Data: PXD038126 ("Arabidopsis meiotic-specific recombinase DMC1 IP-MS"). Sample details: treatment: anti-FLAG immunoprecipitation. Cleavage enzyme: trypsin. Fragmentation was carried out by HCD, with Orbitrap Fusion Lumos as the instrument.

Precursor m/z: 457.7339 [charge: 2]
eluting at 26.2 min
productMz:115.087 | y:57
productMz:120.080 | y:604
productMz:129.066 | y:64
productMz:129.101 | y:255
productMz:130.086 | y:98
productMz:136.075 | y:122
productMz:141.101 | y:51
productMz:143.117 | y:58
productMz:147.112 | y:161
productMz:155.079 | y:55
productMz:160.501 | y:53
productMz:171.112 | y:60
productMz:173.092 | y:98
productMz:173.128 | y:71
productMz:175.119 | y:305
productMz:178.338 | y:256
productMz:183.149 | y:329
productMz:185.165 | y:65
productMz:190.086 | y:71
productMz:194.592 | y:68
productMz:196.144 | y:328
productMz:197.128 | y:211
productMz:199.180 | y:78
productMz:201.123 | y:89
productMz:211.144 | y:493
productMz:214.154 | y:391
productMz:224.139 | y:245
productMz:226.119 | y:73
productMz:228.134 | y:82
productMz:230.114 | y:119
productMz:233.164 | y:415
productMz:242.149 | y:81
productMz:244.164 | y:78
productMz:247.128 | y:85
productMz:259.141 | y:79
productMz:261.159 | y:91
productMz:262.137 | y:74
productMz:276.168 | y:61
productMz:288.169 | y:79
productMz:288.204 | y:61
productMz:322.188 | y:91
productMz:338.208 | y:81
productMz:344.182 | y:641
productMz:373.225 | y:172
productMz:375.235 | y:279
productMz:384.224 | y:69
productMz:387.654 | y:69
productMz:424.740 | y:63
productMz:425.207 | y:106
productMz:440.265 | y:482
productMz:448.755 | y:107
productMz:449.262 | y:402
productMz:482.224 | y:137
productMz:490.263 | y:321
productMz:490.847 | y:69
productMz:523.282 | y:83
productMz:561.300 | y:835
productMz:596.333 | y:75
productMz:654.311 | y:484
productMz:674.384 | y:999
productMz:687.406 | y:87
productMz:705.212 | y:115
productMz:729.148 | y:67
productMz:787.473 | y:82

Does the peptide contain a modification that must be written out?
No reportable modification.

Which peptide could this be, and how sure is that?
FLTAGYDK
Probability: 0.95

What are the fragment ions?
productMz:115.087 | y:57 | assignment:unassigned
productMz:120.080 | y:604 | assignment:imm(F)
productMz:129.066 | y:64 | assignment:unassigned
productMz:129.101 | y:255 | assignment:y(1)-H2O
productMz:130.086 | y:98 | assignment:y(1)-NH3
productMz:136.075 | y:122 | assignment:imm(Y)
productMz:141.101 | y:51 | assignment:unassigned
productMz:143.117 | y:58 | assignment:unassigned
productMz:147.112 | y:161 | assignment:y(1)
productMz:155.079 | y:55 | assignment:unassigned
productMz:160.501 | y:53 | assignment:unassigned
productMz:171.112 | y:60 | assignment:unassigned
productMz:173.092 | y:98 | assignment:unassigned
productMz:173.128 | y:71 | assignment:unassigned
productMz:175.119 | y:305 | assignment:unassigned
productMz:178.338 | y:256 | assignment:unassigned
productMz:183.149 | y:329 | assignment:unassigned
productMz:185.165 | y:65 | assignment:unassigned
productMz:190.086 | y:71 | assignment:unassigned
productMz:194.592 | y:68 | assignment:unassigned
productMz:196.144 | y:328 | assignment:unassigned
productMz:197.128 | y:211 | assignment:unassigned
productMz:199.180 | y:78 | assignment:unassigned
productMz:201.123 | y:89 | assignment:unassigned
productMz:211.144 | y:493 | assignment:unassigned
productMz:214.154 | y:391 | assignment:unassigned
productMz:224.139 | y:245 | assignment:unassigned
productMz:226.119 | y:73 | assignment:unassigned
productMz:228.134 | y:82 | assignment:unassigned
productMz:230.114 | y:119 | assignment:internal TAG
productMz:233.164 | y:415 | assignment:a(2)
productMz:242.149 | y:81 | assignment:unassigned
productMz:244.164 | y:78 | assignment:unassigned
productMz:247.128 | y:85 | assignment:unassigned
productMz:259.141 | y:79 | assignment:unassigned
productMz:261.159 | y:91 | assignment:b(2)
productMz:262.137 | y:74 | assignment:y(2)
productMz:276.168 | y:61 | assignment:unassigned
productMz:288.169 | y:79 | assignment:unassigned
productMz:288.204 | y:61 | assignment:unassigned
productMz:322.188 | y:91 | assignment:unassigned
productMz:338.208 | y:81 | assignment:unassigned
productMz:344.182 | y:641 | assignment:unassigned
productMz:373.225 | y:172 | assignment:unassigned
productMz:375.235 | y:279 | assignment:unassigned
productMz:384.224 | y:69 | assignment:unassigned
productMz:387.654 | y:69 | assignment:unassigned
productMz:424.740 | y:63 | assignment:unassigned
productMz:425.207 | y:106 | assignment:y(3)
productMz:440.265 | y:482 | assignment:unassigned
productMz:448.755 | y:107 | assignment:unassigned
productMz:449.262 | y:402 | assignment:unassigned
productMz:482.224 | y:137 | assignment:y(4)
productMz:490.263 | y:321 | assignment:b(5)
productMz:490.847 | y:69 | assignment:unassigned
productMz:523.282 | y:83 | assignment:unassigned
productMz:561.300 | y:835 | assignment:unassigned
productMz:596.333 | y:75 | assignment:unassigned
productMz:654.311 | y:484 | assignment:y(6)
productMz:674.384 | y:999 | assignment:unassigned
productMz:687.406 | y:87 | assignment:unassigned
productMz:705.212 | y:115 | assignment:unassigned
productMz:729.148 | y:67 | assignment:unassigned
productMz:787.473 | y:82 | assignment:unassigned

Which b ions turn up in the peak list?
b2 and b5.

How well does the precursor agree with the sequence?
Theory gives m/z 457.7345; the error is then -1.4 ppm.

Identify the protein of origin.
Pre-mRNA-processing factor 17 (Q9XIJ3), residues 341 to 348; it is shared, with other genes numbering 5.

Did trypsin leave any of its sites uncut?
None.